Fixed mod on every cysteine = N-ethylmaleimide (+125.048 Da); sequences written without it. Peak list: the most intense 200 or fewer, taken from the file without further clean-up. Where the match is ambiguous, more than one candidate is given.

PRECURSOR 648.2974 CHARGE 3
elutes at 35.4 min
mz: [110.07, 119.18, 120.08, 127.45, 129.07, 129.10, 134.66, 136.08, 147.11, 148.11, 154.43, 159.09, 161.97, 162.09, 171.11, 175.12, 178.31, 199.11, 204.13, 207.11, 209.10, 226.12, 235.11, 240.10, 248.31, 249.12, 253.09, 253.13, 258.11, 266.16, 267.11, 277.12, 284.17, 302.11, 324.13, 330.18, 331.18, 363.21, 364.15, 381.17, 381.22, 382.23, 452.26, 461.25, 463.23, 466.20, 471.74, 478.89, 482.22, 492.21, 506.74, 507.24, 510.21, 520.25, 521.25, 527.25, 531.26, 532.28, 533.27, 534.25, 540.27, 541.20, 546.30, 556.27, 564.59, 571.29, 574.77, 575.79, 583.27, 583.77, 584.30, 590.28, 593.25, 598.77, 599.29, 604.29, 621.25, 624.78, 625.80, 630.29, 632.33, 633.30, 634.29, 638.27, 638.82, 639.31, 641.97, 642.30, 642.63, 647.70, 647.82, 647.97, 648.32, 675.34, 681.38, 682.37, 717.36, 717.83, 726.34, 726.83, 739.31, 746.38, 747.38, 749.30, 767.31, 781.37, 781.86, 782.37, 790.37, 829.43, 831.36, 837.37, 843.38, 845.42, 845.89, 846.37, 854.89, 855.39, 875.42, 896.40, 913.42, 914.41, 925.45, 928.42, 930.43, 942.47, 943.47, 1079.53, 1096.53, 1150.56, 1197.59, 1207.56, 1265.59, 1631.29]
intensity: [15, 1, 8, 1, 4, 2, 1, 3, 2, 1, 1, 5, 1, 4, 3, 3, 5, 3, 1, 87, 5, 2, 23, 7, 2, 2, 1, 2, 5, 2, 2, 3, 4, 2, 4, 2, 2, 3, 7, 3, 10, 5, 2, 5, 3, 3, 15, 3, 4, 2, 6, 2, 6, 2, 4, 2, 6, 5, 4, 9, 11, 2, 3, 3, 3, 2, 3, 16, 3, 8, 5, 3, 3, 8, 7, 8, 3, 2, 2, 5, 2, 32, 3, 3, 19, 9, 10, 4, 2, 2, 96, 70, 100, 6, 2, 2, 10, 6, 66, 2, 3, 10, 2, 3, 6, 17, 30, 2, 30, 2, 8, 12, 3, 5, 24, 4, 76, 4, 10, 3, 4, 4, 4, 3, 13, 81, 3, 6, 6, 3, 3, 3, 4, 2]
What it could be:
1. SFEQWDAHPQGQAAQSR - 0.99
Molecular formula: C83H119N27O28 | Theoretical neutral mass: 1941.8718 Da | Precursor mass error: -0.7 ppm | Intensity explained: 52% | Backbone bonds with an ion: 13 of 16 | Protein's organism: Rhodotorula toruloides
Peak annotations:
175.12: y1
461.25: y4
532.28: y5
717.36: y7
845.42: y8
942.47: y9
471.74: y9 2+
1079.53: y10
540.27: y10 2+
1150.56: y11
575.79: y11 2+
1265.59: y12
633.30: y12 2+
726.34: y13 2+
790.37: y14 2+
527.25: y14 3+
854.89: y15 2+
928.42: y16 2+
235.11: b2
364.15: b3
492.21: b4
925.45: y9-NH3
463.23: y9-NH3 2+
531.26: y10-H2O 2+
717.83: y13-NH3 2+
781.37: y14-H2O 2+
781.86: y14-NH3 2+
845.89: y15-H2O 2+
846.37: y15-NH3 2+
207.11: a2
642.63: prec-NH3 3+
209.10: int(AH)
226.12: int(PQ)
240.10: int(EQ-H2O)
249.12: int(FE-CO)
258.11: int(EQ)
277.12: int(FE)
302.11: int(WD)
324.13: int(DAH)
510.21: int(WDAH)
110.07: imm. H
120.08: imm. F
159.09: imm. W
782.37: y14-NH3 2+ isotope
855.39: y15 2+ isotope
943.47: y9 isotope

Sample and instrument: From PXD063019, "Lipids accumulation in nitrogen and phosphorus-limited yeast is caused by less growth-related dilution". Species in the dataset: Yarrowia lipolytica and Rhodotorula toruloides. Conditions of this sample: strain: IFO0880; material: cells; method: label-free data-dependent acquisition, Orbitrap Fusion Lumos. Proteins were subjected to digestion with trypsin. Fragmented using HCD.